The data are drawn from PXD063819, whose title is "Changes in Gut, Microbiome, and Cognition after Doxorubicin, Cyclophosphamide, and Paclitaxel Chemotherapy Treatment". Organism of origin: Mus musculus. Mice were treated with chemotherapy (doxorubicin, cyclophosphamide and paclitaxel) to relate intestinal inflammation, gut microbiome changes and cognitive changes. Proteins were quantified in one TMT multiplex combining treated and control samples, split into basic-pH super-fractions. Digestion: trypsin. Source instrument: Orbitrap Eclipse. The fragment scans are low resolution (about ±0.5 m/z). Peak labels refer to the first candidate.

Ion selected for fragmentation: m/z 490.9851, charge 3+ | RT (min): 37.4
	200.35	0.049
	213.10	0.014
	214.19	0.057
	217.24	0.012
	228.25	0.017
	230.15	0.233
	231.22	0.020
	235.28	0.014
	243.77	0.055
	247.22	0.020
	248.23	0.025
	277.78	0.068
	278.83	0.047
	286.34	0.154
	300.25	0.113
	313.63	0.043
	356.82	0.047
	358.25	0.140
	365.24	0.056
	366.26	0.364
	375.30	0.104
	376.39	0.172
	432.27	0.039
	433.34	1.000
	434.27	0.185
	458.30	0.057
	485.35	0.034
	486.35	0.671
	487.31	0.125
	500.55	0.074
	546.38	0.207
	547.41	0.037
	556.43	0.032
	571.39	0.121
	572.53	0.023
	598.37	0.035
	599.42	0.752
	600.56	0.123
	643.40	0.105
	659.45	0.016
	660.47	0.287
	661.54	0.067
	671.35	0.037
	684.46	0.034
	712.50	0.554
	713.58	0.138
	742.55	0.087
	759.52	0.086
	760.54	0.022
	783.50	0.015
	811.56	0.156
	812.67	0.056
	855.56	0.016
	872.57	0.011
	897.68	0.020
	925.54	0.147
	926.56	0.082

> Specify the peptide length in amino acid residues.
The peptide is 9 residues long.

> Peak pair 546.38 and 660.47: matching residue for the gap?
Peak-to-peak difference 114.09; matches asparagine (N), residue mass 114.04.

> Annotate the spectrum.
300.25 b3^2 | 356.82 b4^2 | 358.25 b1 | 376.39 y1 | 433.34 y2 | 434.27 y2 M+1 | 458.30 a2 | 486.35 b2 | 487.31 b2 M+1 | 546.38 y3 | 547.41 y3 M+1 | 571.39 a3 | 599.42 b3 | 600.56 b3 M+1 | 643.40 y4-NH3 | 660.47 y4 | 661.54 y4 M+1 | 712.50 b4 | 713.58 b4 M+1 | 742.55 y5-NH3 | 759.52 y5 | 760.54 y5 M+1 | 811.56 b5 | 812.67 b5 M+1 | 872.57 y6 | 925.54 b6 | 926.56 b6 M+1

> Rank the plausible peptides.
(+229.16)-QQILVNIGK(+229.16) [0.99]

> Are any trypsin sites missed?
No missed cleavages.

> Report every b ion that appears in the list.
b1, b2, b3, b4, b5 and b6.

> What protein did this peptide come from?
Gasdermin-D (Gsdmd, Q9D8T2), residues 312 to 320.